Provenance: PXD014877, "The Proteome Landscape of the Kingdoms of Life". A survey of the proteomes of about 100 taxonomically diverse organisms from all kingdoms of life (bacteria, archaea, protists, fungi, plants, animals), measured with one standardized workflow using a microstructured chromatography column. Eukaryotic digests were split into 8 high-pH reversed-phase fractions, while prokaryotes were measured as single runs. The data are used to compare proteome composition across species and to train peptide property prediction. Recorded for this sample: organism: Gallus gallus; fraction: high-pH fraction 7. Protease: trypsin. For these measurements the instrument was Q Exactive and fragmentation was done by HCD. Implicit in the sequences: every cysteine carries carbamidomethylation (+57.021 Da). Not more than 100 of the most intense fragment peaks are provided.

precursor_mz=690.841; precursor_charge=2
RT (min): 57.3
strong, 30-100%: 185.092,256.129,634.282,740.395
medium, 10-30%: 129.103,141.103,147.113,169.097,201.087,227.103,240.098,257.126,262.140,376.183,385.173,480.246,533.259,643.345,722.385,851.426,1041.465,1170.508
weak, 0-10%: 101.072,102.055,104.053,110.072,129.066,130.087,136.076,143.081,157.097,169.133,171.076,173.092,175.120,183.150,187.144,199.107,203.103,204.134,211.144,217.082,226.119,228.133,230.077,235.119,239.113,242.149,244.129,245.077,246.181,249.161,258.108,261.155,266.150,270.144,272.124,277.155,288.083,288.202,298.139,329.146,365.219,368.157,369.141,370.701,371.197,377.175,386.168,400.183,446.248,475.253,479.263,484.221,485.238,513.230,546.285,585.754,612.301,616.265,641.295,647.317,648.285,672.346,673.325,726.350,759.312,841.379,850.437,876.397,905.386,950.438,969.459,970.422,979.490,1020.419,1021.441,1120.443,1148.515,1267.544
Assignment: (ac)-AAAEQQPPAVDGGK (confident)
Modified residues: acetylation on the N-terminus | Chemical formula: C58H93N17O22 | Monoisotopic mass: 1379.6681 Da | Source protein: COMM domain-containing protein 1 (COMMD1, A0A8V0YX63) | Location: 2-15 | Protein's organism: Gallus gallus | Precursor neutral mass: 1379.667 Da | Stretches of unproven order: A1-A2
Explained peaks:
- 101.07: Q immonium
- 102.06: E immonium
- 129.10: y1-H2O
- 130.09: y1-NH3
- 147.11: y1
- 157.10: a2
- 185.09: b2
- 204.13: y2
- 228.13: a3
- 230.08: int. DGG
- 244.13: y3-NH3
- 256.13: b3
- 261.16: y3
- 266.15: int. PPA
- 272.12: int. AAE
- 329.15: int. AEQ
- 365.22: int. PPAV
- 368.16: int. EQQ-H2O
- 370.70: y8^2
- 376.18: y4
- 385.17: b4
- 386.17: int. EQQ
- 400.18: int. AAEQ
- 475.25: y5
- 480.25: int. PPAVD
- 485.24: a5
- 513.23: b5
- 546.29: y6
- 641.30: b6
- 643.35: y7
- 722.39: y8-H2O
- 740.40: y8
- 850.44: y9-H2O
- 851.43: y9-NH3
- 979.49: y10-NH3
Further peaks fit a co-eluting peptide: IPEAEDELGHDR, charge 2, m/z 690.82; its peaks: y1 175.12, b2 211.14, y6 726.35, y7 841.38, y8 970.42, y9 1041.47, y10 1170.51